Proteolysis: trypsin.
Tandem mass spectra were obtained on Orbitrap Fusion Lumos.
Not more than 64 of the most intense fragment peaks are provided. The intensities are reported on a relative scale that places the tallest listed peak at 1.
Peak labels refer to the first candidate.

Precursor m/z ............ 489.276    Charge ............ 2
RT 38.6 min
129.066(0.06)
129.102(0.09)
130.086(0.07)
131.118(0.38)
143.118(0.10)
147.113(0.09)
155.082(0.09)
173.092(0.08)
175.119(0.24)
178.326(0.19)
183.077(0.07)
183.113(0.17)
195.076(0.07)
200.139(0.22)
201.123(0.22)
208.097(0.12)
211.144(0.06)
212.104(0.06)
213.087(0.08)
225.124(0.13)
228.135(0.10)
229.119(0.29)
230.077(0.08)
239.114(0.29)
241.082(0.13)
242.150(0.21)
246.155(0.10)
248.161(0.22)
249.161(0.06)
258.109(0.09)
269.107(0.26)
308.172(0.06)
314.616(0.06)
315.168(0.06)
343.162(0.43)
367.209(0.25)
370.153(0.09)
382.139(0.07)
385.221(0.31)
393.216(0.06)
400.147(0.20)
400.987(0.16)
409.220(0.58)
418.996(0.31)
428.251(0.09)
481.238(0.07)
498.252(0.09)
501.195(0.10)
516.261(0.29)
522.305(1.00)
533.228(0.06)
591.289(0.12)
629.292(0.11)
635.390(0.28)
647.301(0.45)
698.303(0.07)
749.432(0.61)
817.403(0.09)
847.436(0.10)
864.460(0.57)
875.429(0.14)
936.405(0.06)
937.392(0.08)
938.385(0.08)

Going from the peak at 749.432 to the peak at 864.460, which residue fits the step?
Gap of 115.028 observed, consistent with residue mass 115.027 for aspartate (D).

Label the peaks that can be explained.
y1+	175.119
a2+	201.123
b2+	229.119
y2+	246.155
a3+	315.168
b3+	343.162
y3+	409.220
y4+	522.305
y5+	635.390
y6+	749.432
y7-NH3+	847.436
y7+	864.460

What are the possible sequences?
LDNIIYAR [99%]

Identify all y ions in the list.
y1, y2, y3, y4, y5, y6 and y7.